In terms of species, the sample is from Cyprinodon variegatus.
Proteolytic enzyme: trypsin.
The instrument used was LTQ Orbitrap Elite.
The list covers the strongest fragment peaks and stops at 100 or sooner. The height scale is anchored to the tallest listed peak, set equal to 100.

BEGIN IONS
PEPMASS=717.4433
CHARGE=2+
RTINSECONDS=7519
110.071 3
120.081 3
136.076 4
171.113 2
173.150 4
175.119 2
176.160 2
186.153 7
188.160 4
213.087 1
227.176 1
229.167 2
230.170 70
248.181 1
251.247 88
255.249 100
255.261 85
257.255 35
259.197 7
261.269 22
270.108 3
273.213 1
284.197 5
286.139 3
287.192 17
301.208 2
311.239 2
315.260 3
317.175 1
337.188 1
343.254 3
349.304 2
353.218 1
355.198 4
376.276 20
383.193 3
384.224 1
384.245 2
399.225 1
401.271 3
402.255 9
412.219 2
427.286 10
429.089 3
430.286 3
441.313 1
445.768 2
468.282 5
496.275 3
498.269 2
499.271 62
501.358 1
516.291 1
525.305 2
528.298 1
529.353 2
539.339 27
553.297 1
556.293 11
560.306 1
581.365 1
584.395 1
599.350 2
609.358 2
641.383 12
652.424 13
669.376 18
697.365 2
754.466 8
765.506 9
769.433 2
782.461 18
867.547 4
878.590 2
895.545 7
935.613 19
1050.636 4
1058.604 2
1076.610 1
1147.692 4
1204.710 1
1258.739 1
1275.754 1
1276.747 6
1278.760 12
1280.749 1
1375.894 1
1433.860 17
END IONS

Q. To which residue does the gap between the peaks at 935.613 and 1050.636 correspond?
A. A gap of 115.023 fits asparagine (N) with deamidation, residue mass 115.027.

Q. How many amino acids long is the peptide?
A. A total of 9 residues.

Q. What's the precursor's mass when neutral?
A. 1432.872 Da, found by subtracting 1.00728 from the m/z and multiplying the difference by 2.

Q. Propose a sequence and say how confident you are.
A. [+229.1629]-GPN[+0.9840]GLLIYK[+229.1629]
Confidence in the match: confident, 99%
Alternatives: none

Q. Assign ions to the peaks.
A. y1 at 376.276 | y2 at 539.339 | y3 at 652.424 | y4 at 765.506 | y5 at 878.590 | y6 at 935.613 | y7 at 1050.636 | y8 at 1147.692 | b1 at 287.192 | b2 at 384.245 | b3 at 499.271 | b4 at 556.293 | b5 at 669.376 | b6 at 782.461 | b7 at 895.545 | b8 at 1058.604 | a1 at 259.197 | a4 at 528.298 | a5 at 641.383 | a6 at 754.466 | a7 at 867.547 | int(PN[+0.9840]G) at 270.108 | int(GLL) at 284.197 | int(N[+0.9840]GL) at 286.139 | int(PN[+0.9840]GL) at 383.193 | int(N[+0.9840]GLL) at 399.225 | int(PN[+0.9840]GLL) at 496.275 | int(PN[+0.9840]GLLI) at 609.358 | immonium Y at 136.076 | whole tag at 230.170

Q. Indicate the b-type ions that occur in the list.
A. b1, b2, b3, b4, b5, b6, b7 and b8.

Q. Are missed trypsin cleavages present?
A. There are none.